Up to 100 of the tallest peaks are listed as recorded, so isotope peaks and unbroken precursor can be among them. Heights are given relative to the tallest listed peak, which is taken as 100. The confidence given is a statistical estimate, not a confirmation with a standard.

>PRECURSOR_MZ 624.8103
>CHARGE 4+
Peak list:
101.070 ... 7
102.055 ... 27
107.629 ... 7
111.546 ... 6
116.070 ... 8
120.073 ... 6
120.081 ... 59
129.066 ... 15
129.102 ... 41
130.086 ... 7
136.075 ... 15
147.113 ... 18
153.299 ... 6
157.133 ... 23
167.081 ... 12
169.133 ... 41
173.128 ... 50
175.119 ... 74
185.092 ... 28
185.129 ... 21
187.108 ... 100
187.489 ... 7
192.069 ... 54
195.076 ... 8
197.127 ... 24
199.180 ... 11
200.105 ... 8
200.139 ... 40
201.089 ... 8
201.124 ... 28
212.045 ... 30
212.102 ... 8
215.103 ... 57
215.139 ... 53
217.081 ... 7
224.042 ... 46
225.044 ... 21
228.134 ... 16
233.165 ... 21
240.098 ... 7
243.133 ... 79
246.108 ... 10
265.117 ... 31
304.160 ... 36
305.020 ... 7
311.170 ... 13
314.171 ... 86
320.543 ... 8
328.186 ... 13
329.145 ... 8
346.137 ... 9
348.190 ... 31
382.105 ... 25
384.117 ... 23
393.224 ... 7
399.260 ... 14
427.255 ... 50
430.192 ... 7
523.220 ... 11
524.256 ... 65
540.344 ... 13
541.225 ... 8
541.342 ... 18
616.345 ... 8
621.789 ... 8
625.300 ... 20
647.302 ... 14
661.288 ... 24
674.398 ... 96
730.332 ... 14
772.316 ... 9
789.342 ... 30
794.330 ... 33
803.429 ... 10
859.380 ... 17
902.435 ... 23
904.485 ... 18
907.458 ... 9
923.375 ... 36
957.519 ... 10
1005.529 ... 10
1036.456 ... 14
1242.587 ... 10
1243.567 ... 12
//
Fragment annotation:
175.119: y1 +R
524.256: y4 +PHD
902.435: y7 +SYK
1242.587: y10 +PNE
621.789: y10²⁺
243.133: b2 +IE
314.171: b3 +A
427.255: b4 +L
540.344: b5 +L
215.139: a2
399.260: a4
311.170: int PVN
101.070: immonium Q
102.055: immonium E
136.075: immonium Y
Possible peptides:
#1 IEALLPVNEQM(ox)PNESYKPHDR | 90%
PTMs: oxidation on M11
Formula: C108H170N30O36S
Theoretical neutral mass: 2495.2115 Da
Bond coverage: 8 of 20
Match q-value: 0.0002
Organism: Bacillus subtilis
Neutral mass: 2495.212 Da
Residues whose order the peaks leave open: I1-E2, P6-M11, P12-E14, S15-K17, P18-D20

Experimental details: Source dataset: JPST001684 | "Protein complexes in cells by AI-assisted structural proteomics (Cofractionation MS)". organism=Bacillus subtilis subsp. subtilis str. 168. Recorded for this sample: strain: 168. The protease here was trypsin. Acquisition instrument: Q Exactive.